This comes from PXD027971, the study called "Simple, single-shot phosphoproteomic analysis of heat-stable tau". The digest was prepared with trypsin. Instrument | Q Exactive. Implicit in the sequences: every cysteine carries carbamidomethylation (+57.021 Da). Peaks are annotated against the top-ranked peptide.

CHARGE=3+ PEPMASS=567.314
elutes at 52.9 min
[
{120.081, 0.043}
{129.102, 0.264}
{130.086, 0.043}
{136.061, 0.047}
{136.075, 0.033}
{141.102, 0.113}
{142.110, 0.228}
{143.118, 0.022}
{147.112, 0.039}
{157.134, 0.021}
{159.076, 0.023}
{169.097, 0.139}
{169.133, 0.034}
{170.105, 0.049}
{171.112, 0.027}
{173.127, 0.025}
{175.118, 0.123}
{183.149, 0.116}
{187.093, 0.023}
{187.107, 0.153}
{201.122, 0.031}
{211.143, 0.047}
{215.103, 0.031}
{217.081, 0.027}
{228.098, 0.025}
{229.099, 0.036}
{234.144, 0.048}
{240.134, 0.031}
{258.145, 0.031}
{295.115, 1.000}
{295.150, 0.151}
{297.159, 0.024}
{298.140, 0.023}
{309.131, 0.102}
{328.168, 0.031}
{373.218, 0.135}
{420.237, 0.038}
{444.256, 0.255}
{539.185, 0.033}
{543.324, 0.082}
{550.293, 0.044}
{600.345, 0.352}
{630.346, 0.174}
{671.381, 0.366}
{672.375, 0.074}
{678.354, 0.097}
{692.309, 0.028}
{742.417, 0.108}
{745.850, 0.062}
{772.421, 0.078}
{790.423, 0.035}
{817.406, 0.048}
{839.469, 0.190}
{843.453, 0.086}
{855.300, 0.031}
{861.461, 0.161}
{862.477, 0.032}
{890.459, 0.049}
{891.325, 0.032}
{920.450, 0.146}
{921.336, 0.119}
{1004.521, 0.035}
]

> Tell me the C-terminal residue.
R = arginine.

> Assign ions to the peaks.
175.118 (y1 +R); 373.218 (y3 +PT); 444.256 (y4 +A); 543.324 (y5 +V); 600.345 (y6 +G); 671.381 (y7 +A); 742.417 (y8 +A); 839.469 (y9 +P); 420.237 (y9²⁺); 790.423 (b8); 861.461 (b9 +A); 772.421 (b8-H2O); 843.453 (b9-H2O); 240.134 (internal-APA); 258.145 (internal-LSG)

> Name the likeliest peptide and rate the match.
KTTTLSGTAPAAGVAPTR [very strong, 99%]

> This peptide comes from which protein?
Microtubule-associated protein (MAP4, F7BEU8, Macaca mulatta), residues 1999 to 2016; the same sequence is also encoded elsewhere (other genes: 2).

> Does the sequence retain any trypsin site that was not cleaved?
1 skipped, after K1.

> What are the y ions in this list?
y1, y3, y4, y5, y6, y7, y8 and y9.

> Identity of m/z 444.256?
Ion y4 is the peak at m/z 444.256: the last 4 residues (APTR), charge 1+.